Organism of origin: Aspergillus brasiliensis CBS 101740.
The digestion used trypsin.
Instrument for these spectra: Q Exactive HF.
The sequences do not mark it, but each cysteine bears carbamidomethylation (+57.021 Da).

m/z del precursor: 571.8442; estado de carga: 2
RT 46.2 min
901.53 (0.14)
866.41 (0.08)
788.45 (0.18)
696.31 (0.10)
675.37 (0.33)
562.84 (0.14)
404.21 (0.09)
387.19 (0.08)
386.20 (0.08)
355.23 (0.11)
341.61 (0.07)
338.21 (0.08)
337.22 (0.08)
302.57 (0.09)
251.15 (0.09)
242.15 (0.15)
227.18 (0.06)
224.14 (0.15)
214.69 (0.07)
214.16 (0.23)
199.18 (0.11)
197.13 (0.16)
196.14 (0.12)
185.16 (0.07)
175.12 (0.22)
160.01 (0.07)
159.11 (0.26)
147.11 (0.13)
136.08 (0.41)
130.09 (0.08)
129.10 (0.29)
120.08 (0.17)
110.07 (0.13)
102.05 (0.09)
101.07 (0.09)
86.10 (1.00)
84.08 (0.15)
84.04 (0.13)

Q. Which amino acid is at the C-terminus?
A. Lysine (K)

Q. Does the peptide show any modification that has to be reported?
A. No, none.

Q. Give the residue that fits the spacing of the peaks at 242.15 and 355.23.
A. Between the peaks lies a gap of 113.08, matching leucine or isoleucine (L/I), for which the residue mass is 113.08.

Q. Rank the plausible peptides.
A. {"QLLIGTIQEK": "confident, 99%"}

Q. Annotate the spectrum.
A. 86.10: L/I immonium, 675.37: y_6, 129.10: y_1-18, 214.16: a_2, 788.45: y_7, 84.08: K-17 immonium, 242.15: b_2, 224.14: b_2-18, 562.84: parent-18^2, 901.53: y_8, 84.04: E-18 immonium, 147.11: y_1, 199.18: internal LL-28, 355.23: b_3, 102.05: E immonium, 404.21: y_3, 101.07: a_1, 130.09: y_1-17, 386.20: y_3-18, 338.21: b_3-17, 387.19: y_3-17, 337.22: b_3-18, 227.18: internal LL

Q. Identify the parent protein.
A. VWFA domain-containing protein (ASPBRDRAFT_178676, A0A1L9UGZ4), residues 121 to 130.

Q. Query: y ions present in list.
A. y1, y3, y6, y7 and y8.